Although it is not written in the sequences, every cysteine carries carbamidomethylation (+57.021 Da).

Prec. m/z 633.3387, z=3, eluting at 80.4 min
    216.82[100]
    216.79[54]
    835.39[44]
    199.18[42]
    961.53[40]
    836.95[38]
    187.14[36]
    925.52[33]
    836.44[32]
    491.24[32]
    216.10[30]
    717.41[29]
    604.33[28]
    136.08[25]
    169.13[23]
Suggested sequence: LTNTQEHILMLLSQEK, good, 90%
Mods: none; Monoisotopic mass: 1896.9979 Da; Backbone bonds with an ion: 4 of 15; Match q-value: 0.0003; Protein: Zinc-dependent MarR family transcriptional regulator (IGS65_008670, A0AAX1K2R6); Protein's organism: Streptococcus mutans; Measured neutral mass: 1896.994 Da; Order not fixed by the main ion series: L1-I8, L9-M10, S13-K16
What each peak is: 491.24 [y4] | 604.33 [y5] | 717.41 [y6] | 961.53 [y8] | 187.14 [a2]

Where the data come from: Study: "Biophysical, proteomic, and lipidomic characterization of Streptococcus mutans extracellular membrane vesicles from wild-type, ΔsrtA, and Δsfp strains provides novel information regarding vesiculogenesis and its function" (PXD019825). The sample derives from Streptococcus mutans serotype C. The proteins were cleaved with trypsin. What were the spectra measured on? Q Exactive HF.